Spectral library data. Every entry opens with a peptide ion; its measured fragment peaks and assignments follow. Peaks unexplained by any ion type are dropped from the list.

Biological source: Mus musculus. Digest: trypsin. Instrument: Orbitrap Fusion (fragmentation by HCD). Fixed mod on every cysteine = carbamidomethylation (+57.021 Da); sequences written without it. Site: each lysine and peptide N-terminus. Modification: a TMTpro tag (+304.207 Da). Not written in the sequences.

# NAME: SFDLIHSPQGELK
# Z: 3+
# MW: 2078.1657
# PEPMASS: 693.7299
n|MZ|I|annotation
1|101.071|50|Q immonium
2|110.071|801|H immonium
3|120.081|43|F immonium
4|225.098|123|internal HS
5|226.119|130|internal PQ
6|305.215|108|whole tag
7|392.248|85|b1
8|412.183|55|internal PQGE
9|430.763|39|y5-H2O++
10|451.321|847|y1
11|479.781|70|y6-NH3++
12|488.294|137|y6++
13|509.289|169|b6++
14|552.805|113|b7++
15|564.405|706|y2
16|591.334|87|y8-H2O++
17|600.340|42|y8++
18|654.343|679|b3
19|688.058|57|precursor-NH3+++
20|739.433|77|a4
21|750.470|382|y4
22|767.428|878|b4
23|852.517|126|a5
24|861.500|68|y5-NH3
25|878.526|72|y5
26|880.511|999|b5
27|975.581|527|y6
28|989.576|45|a6
29|1017.572|92|b6
30|1062.613|146|y7
31|1104.600|52|b7
Match probability: 99%